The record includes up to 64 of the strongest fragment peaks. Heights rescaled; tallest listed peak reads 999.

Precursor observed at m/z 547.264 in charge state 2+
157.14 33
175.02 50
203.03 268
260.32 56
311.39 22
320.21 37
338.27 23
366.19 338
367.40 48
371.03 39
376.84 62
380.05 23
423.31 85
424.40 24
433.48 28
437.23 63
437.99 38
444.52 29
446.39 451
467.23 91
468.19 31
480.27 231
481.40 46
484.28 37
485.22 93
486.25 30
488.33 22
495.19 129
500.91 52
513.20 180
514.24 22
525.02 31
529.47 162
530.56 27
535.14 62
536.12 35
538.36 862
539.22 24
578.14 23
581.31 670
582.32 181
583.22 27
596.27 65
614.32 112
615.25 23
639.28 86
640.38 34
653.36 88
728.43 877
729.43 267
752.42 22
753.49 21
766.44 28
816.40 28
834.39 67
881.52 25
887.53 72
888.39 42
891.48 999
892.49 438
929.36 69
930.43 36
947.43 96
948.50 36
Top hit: SDYFTGYIK
Confidence: firm, 99%
Formula: C52H72N10O16 | Calculated mass: 1092.5128 Da | Share of listed intensity explained: 83% | Bonds covered: 7 of 8 | Neutral mass: 1092.513 Da | Order taken from the database: S1-D2
Peak annotations:
mz,ion
175.02,a_2
203.03,b_2
260.32,y_2
366.19,b_3
423.31,y_3
424.40,y_3 M+1
446.39,y_7++
480.27,y_4
481.40,y_4 M+1
485.22,a_4
495.19,b_4-H2O
513.20,b_4
514.24,b_4 M+1
538.36,precursor-H2O++
581.31,y_5
582.32,y_5 M+1
596.27,b_5-H2O
614.32,b_5
615.25,b_5 M+1
653.36,b_6-H2O
728.43,y_6
729.43,y_6 M+1
816.40,b_7-H2O
834.39,b_7
891.48,y_7
892.49,y_7 M+1
929.36,b_8-H2O
930.43,b_8-H2O M+1
947.43,b_8
948.50,b_8 M+1

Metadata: The study covers Bathymodiolus thermophilus and Bathymodiolus azoricus. Sample details: material: gill tissue. Enzyme: trypsin. Low-resolution MS/MS; allow 0.5 m/z on fragment masses.